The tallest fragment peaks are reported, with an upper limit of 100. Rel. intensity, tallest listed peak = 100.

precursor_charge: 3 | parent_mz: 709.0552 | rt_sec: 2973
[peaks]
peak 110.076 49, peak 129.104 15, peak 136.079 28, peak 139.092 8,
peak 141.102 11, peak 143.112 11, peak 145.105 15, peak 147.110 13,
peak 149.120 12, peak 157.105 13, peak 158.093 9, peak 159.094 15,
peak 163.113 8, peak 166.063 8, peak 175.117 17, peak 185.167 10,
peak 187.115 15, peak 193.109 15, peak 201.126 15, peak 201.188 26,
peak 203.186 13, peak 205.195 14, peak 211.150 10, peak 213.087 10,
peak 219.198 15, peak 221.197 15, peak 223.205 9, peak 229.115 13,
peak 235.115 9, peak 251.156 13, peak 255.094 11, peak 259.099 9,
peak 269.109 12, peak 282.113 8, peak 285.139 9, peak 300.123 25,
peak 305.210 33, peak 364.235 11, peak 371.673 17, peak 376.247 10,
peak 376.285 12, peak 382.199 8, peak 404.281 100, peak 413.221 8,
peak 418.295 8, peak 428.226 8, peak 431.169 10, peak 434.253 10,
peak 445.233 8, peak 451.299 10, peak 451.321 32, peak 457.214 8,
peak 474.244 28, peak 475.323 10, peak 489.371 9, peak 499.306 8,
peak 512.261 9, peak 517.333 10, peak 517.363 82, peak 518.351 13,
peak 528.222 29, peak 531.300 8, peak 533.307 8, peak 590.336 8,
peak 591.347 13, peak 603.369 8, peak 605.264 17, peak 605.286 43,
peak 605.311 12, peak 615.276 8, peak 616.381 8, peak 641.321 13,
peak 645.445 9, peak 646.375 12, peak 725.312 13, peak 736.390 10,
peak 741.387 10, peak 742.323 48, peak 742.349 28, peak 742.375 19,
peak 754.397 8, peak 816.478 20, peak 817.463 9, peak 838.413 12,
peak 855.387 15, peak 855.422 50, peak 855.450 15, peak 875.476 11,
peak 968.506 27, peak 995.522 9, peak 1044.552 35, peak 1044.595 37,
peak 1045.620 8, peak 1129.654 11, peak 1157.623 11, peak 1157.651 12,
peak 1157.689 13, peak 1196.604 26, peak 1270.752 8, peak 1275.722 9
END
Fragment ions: 175.117 [y1 +R] | 474.244 [y4 +NNA] | 605.286 [y5 +M] | 742.349 [y6 +H] | 371.673 [y6(2+)] | 855.422 [y7 +L] | 968.506 [y8 +L] | 1196.604 [y10 +DL] | 404.281 [b1 +[iTRAQ8plex]-V] | 517.363 [b2 +L] | 816.478 [b5 +PSD] | 1044.595 [b7 +LD] | 1157.689 [b8 +L] | 1270.752 [b9 +L] | 158.093 [y1-NH3] | 457.214 [y4-NH3] | 229.115 [y4-NH3(2+)] | 725.312 [y6-NH3] | 838.413 [y7-NH3] | 817.463 [b12-H2O(2+)] | 376.285 [a1] | 489.371 [a2] | 364.235 [internal-LLH] | 431.169 [internal-MNNA] | 305.210 [whole tag]
Peptide: [iTRAQ8plex]-VLPSDLDLLLHMNNAR
Estimated probability: 0.99
Modifications: an iTRAQ 8-plex tag on the N-terminus | Elemental formula: C86[13C]7H157N26[15N]O27S | Calculated monoisotopic mass: 2124.1668 Da | Error: -10.8 ppm | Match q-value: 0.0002 | Protein match: Protein THEM6 (THEM6, A0ABI7VTR0)

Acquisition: The sample comes from Felis catus. Experimental condition: time: 7 days post-infection. Cleaved with trypsin. Measured on TripleTOF 5600.